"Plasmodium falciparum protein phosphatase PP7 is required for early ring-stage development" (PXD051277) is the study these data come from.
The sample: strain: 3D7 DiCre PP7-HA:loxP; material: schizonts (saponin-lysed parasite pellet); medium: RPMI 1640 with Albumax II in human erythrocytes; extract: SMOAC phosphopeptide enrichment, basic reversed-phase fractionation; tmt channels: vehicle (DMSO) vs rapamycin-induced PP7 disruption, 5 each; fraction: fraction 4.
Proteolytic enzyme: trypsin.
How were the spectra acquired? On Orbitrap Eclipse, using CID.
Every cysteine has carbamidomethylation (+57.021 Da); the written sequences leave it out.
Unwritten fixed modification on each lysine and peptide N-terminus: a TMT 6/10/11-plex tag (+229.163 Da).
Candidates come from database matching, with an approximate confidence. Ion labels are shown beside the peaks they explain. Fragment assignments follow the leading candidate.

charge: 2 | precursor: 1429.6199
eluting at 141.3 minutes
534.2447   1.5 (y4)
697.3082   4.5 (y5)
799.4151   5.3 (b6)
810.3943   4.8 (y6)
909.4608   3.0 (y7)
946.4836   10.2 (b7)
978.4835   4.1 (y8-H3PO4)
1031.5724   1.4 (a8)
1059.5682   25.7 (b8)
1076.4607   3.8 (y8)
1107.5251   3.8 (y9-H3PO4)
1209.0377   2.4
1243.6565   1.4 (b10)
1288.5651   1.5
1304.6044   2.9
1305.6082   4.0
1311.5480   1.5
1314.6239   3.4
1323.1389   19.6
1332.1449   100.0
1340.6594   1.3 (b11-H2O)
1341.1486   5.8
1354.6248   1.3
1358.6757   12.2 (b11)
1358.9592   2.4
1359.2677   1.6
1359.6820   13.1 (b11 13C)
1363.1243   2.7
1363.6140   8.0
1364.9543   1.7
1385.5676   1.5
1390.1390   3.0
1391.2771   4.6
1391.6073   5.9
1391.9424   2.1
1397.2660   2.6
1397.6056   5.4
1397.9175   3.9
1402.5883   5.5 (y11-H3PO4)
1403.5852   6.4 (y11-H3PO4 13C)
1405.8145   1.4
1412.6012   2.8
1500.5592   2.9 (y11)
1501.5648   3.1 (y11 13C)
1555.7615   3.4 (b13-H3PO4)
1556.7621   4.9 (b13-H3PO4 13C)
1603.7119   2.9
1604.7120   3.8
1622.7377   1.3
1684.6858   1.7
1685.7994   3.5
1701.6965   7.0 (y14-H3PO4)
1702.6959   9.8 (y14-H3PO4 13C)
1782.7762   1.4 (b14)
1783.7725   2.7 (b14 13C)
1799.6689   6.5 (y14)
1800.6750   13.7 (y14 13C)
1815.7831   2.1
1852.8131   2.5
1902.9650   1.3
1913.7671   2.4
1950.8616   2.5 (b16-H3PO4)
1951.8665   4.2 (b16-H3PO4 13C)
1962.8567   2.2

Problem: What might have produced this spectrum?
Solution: DPNSGVFLPSDNT[Phospho]ES[Phospho]VIYNMNR, confident, 99%

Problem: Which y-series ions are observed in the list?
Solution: y4, y5, y6, y7, y8, y11 and y14.

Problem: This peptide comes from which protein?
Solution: Metacaspase-2 (MCA2, Q8IL84), residues 1450 to 1471.

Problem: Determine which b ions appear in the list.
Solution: b6, b7, b8, b10, b11 and b14.

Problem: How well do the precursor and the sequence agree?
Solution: Using the theoretical m/z of 1429.6190, one obtains an error of +0.6 ppm.